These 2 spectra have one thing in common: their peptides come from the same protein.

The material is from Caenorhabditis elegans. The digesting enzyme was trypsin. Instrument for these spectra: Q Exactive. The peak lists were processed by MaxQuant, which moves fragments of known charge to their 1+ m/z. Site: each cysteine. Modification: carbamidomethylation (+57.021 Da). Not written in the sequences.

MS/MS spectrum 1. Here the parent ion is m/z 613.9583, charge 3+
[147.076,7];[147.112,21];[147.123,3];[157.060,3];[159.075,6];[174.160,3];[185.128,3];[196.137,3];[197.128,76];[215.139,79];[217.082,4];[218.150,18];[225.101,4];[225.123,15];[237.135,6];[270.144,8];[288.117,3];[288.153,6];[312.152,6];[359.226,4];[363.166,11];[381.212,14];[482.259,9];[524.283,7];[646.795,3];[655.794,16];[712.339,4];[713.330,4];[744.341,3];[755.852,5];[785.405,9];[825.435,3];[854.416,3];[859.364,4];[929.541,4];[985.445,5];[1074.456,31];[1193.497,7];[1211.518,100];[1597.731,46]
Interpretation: EISSLVHSQDMMTYAK (0.99)
Fragment ions: 147.112 y1+, 215.139 a2+, 218.150 y2+, 225.123 b2-H2O+, 237.135 int(VH), 270.144 int(ISS-H2O), 288.153 int(ISS), 312.152 b3-H2O+, 381.212 y3+, 482.259 y4+, 646.795 y11-H2O++, 655.794 y11++, 712.339 y12++, 744.341 y6+, 755.852 y13++, 859.364 y7+, 1074.456 y9+, 1193.497 y10-H2O+, 1211.518 y10+, 1597.731 y14+

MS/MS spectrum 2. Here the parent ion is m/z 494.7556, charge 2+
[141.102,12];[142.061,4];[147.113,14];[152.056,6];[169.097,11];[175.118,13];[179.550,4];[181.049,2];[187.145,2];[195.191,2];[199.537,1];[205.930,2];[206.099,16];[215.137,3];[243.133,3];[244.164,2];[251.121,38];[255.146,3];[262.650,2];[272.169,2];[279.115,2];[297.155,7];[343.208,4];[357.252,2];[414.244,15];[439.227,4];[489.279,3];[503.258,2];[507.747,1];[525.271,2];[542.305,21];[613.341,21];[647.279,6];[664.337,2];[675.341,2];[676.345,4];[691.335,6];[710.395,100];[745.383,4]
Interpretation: MFPAQAAPR (0.99)
Fragment ions: 141.102 int(PA-CO), 169.097 int(PA), 175.118 y1+, 251.121 a2+, 255.146 y2-NH3+, 272.169 y2+, 279.115 b2+, 297.155 int(PAQ), 343.208 y3+, 414.244 y4+, 439.227 int(PAQAA), 525.271 y5-NH3+, 542.305 y5+, 613.341 y6+, 710.395 y7+

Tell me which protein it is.
Mediator of RNA polymerase II transcription subunit 18 (mdt-18, Q966M5).

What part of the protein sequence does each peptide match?
EISSLVHSQDMMTYAK (115-130), MFPAQAAPR (223-231).

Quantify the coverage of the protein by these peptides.
The covered part amounts to 25 of 232 residues (11%).